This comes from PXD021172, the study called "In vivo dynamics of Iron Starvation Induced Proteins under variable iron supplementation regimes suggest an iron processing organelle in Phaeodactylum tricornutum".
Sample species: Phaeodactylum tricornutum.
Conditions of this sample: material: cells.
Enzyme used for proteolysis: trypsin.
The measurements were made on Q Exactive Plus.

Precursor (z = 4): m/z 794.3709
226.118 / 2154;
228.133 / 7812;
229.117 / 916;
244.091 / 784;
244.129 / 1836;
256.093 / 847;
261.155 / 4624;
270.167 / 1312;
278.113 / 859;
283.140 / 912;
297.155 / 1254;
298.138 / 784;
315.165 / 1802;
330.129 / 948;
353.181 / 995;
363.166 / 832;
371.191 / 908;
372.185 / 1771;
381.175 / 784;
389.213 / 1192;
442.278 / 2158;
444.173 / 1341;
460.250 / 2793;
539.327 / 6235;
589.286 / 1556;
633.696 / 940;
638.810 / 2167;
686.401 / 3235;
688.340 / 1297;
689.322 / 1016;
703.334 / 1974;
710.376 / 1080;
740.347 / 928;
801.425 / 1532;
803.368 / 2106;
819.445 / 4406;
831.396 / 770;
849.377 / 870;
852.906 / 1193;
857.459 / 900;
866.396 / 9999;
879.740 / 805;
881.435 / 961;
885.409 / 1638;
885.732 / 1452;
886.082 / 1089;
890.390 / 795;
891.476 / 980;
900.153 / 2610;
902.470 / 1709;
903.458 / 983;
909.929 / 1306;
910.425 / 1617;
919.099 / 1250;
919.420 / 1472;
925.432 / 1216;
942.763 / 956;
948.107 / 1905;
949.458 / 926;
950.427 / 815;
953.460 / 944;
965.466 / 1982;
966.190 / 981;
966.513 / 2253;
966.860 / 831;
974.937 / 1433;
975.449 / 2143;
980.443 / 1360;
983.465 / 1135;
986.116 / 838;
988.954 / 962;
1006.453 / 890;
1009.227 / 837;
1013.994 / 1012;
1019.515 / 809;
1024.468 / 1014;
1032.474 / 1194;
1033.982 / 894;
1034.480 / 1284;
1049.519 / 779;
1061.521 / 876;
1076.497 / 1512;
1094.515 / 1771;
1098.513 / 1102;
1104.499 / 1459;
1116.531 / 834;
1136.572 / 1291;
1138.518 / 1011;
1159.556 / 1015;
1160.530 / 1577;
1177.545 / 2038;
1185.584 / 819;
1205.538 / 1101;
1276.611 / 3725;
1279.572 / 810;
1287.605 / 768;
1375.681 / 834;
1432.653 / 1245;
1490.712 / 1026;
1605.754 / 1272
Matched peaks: none made
Possible peptides: unknown
Measured neutral mass: 3173.454 Da